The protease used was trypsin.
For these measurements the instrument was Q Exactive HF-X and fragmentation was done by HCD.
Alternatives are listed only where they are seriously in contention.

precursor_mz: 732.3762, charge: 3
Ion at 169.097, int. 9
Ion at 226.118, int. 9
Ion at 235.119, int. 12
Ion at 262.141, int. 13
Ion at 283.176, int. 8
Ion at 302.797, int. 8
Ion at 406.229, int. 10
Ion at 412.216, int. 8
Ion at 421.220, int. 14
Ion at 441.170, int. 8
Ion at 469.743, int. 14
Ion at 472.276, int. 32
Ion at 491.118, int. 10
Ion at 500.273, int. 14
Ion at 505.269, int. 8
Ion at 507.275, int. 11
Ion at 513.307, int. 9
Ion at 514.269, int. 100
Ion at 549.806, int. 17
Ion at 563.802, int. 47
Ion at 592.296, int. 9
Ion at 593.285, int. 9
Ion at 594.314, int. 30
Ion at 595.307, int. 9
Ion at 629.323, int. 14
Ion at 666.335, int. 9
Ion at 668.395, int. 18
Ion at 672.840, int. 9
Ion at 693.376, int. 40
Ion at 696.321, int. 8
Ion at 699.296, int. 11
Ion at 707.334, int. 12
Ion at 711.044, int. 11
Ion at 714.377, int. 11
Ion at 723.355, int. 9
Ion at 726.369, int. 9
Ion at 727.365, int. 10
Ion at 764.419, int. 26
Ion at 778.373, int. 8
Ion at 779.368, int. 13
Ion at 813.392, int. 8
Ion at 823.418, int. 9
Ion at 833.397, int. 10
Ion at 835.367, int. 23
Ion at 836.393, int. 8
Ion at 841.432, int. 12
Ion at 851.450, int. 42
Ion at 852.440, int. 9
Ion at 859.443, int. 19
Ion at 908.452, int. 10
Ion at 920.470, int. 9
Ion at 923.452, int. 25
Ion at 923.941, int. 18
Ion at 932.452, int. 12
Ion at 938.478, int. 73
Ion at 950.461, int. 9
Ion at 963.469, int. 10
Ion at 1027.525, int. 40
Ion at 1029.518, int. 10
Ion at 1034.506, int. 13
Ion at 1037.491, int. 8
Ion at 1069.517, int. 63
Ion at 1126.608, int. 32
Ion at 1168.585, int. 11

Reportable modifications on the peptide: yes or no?
None to report.

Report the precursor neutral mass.
Subtract 1.00728 from the m/z and multiply the result by 3: 2194.107 Da.

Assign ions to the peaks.
406.229 [y4], 507.275 [y5 +T], 594.314 [y6 +S], 693.376 [y7 +V], 764.419 [y8 +A], 851.450 [y9 +S], 938.478 [y10 +S], 469.743 [y10(2+)], 1069.517 [y11 +M], 1168.585 [y12 +V], 235.119 [b2 +PH], 859.443 [b8], 1027.525 [b10 +PA], 514.269 [b10(2+)], 1126.608 [b11 +V], 563.802 [b11(2+)], 629.323 [b12(2+) +M], 672.840 [b13(2+) +S], 920.470 [y10-H2O], 841.432 [b8-H2O], 421.220 [b8-H2O(2+)], 505.269 [b10-H2O(2+)], 726.369 [precursor-H2O(3+)], 169.097 [internal PA]

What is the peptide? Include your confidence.
  PHLIHSSSPAVMSSAVSTSATK: high

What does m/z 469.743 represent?
The peak at m/z 469.743 belongs to y10(2+), i.e. the last 10 residues (SSAVSTSATK), charge 2+.

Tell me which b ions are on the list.
b2, b8, b10, b11, b12 and b13.

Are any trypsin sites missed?
No site was missed.